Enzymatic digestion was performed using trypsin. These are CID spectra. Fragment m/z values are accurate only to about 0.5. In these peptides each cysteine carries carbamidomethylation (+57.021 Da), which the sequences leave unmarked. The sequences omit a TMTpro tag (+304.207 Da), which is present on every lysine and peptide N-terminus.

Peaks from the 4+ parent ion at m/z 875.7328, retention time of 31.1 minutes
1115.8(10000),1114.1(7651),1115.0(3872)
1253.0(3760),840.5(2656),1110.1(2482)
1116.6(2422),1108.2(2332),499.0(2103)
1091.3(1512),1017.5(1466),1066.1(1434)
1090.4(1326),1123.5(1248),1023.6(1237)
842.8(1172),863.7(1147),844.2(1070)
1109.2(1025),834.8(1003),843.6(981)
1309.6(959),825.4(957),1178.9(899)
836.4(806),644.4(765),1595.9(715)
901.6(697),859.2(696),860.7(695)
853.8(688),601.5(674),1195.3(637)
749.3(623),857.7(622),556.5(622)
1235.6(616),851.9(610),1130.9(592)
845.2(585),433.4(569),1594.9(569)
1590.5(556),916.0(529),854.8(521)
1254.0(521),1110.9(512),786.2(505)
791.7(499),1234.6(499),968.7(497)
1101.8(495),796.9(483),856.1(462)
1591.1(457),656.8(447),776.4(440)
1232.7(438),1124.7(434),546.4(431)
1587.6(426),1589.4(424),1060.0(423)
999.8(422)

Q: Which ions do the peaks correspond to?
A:
  499.0 y3^2+
  556.5 y4^2+
  656.8 b10^2+
  776.4 b12-H2O^2+
  825.4 b5
  834.8 y13^3+
  863.7 y14^3+
  901.6 y7^2+
  1017.5 b19^3+ or y19-H2O^3+
  1023.6 y19^3+
  1066.1 b14^2+
  1114.1 y11-H2O^2+
  1123.5 y11^2+
  1195.3 b16^2+
  1253.0 b17^2+
  1309.6 b18^2+

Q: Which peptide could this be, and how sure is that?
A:
1) QFSSASSQQGQEEKEEDLKK [secure]

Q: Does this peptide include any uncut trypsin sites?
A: missed=2; after K14 and K19.